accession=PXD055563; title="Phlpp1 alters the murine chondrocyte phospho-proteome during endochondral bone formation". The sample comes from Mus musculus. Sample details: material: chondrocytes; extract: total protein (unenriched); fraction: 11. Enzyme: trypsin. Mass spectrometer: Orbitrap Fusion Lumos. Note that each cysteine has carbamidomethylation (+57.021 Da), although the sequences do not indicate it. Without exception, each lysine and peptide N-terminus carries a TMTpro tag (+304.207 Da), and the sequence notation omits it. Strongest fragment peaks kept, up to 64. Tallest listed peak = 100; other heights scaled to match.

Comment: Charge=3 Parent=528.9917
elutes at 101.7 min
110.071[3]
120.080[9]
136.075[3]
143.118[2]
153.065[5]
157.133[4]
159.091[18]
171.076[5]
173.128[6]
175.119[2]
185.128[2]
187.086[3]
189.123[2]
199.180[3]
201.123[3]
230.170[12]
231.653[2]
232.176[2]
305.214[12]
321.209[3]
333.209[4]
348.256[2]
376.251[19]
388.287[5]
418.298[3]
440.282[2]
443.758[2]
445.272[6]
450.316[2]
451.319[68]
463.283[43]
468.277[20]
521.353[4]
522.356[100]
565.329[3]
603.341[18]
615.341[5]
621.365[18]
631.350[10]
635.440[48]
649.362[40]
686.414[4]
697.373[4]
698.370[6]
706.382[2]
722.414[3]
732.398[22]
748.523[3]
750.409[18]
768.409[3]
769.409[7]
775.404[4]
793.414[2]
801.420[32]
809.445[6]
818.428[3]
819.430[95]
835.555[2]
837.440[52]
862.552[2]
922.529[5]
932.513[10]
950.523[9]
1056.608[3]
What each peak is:
* 451.319 = y1 +K
* 522.356 = y2 +A
* 635.440 = y3 +L
* 748.523 = y4 +I
* 835.555 = y5 +S
* 376.251 = b1 +A
* 463.283 = b2 +S
* 649.362 = b3 +W
* 750.409 = b4 +T
* 837.440 = b5 +S
* 950.523 = b6 +I
* 445.272 = b2-H2O
* 631.350 = b3-H2O
* 732.398 = b4-H2O
* 819.430 = b5-H2O
* 932.513 = b6-H2O
* 348.256 = a1
* 621.365 = a3
* 722.414 = a4
* 809.445 = a5
* 922.529 = a6
* 157.133 = int LA-CO
* 173.128 = int SI-CO
* 185.128 = int LA
* 201.123 = int SI
* 159.091 = imm W
* 305.214 = tag ion
Best candidate: ASWTSILAK (confidence 99%)
Modifications: only the fixed ones; Matched intensity: 76%; Bonds covered: 8 of 8; Protein match: TBC1 domain family member 13 (Tbc1d13, Q8R3D1); Measured neutral mass: 1583.953 Da; Residues the ladder does not order: none